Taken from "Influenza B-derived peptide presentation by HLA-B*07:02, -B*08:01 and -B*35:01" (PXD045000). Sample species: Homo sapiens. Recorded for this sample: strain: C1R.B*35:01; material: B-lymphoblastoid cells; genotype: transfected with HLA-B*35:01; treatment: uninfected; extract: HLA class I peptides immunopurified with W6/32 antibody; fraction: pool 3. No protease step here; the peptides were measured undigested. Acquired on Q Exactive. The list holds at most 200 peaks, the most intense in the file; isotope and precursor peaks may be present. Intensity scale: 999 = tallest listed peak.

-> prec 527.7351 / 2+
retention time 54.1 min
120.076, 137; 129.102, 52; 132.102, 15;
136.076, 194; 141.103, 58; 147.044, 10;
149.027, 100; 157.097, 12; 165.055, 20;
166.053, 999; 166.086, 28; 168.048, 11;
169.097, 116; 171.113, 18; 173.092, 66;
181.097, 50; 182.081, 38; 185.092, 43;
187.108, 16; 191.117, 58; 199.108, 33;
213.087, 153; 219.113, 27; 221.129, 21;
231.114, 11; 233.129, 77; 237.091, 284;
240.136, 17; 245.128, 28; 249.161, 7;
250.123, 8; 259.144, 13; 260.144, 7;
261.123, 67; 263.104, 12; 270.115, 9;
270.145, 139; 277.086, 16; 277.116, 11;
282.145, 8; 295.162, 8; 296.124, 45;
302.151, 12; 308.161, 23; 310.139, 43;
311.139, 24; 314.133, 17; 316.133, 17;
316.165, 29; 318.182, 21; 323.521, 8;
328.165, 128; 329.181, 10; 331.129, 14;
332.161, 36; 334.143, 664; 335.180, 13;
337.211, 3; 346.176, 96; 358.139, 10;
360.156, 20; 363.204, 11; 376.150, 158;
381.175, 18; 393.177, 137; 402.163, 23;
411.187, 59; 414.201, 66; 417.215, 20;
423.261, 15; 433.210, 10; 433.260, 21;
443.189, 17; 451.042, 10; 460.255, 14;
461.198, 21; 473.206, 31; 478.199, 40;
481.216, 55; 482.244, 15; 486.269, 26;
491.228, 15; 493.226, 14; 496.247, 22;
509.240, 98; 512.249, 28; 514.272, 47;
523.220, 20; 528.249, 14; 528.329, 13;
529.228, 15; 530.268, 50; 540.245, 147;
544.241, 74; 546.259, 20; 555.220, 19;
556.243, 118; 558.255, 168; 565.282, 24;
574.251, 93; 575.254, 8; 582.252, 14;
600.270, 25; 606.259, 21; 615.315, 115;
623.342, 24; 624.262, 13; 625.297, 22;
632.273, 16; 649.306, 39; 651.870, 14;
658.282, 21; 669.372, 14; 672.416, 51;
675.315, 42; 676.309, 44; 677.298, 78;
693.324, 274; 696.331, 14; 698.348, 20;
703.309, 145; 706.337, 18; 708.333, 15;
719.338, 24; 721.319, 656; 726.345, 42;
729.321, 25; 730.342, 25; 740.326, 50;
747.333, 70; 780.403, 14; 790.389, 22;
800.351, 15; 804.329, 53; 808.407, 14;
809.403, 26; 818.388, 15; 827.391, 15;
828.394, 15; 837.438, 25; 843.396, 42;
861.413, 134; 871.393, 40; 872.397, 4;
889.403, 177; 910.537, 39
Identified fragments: y1 at 166.053, y2 at 237.091, y3 at 334.143, y4 at 481.216, b2 at 261.123, b3 at 376.150, b4 at 473.206, b5 at 574.251, b6 at 721.319, b8 at 889.403, y2-CH4SO at 173.092, y3-CH4SO at 270.145, y3-H2O at 316.133, y4-CH4SO at 417.215, y6-CH4SO at 615.315, y7-CH4SO at 730.342, y8-CH4SO at 827.391, b3-H2O at 358.139, b5-H2O at 556.243, b6-H2O at 703.309, b8-H2O at 871.393, a2 at 233.129, a5 at 546.259, a6 at 693.324, a8 at 861.413, int. PA-CO at 141.103, int. PA at 169.097, int. PT-CO at 171.113, int. PT-H2O at 181.097, int. PD-CO at 185.092, int. PT at 199.108, int. PD at 213.087, int. FP at 245.128, int. DPT-H2O at 296.124, int. PDP at 310.139, int. DPT at 314.133, int. FPA at 316.165, int. PTF-H2O at 328.165, int. PTF at 346.176, int. PDPT at 411.187, int. PDPTF at 558.255, Y immonium at 136.076, b5 13C at 575.254, y8-CH4SO 13C at 828.394, b8-H2O 13C at 872.397
Candidate peptides:
* YPDPTFPAM(ox) - 99%
Modified residues: oxidation on M9
Elemental formula: C49H67N9O15S
Monoisotopic mass: 1053.4477 Da
Explained intensity: 66%
Bonds covered: 7 of 8
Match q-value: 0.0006
From protein: Eomesodermin homolog (EOMES, O95936)
Order taken from the database: Y1-P2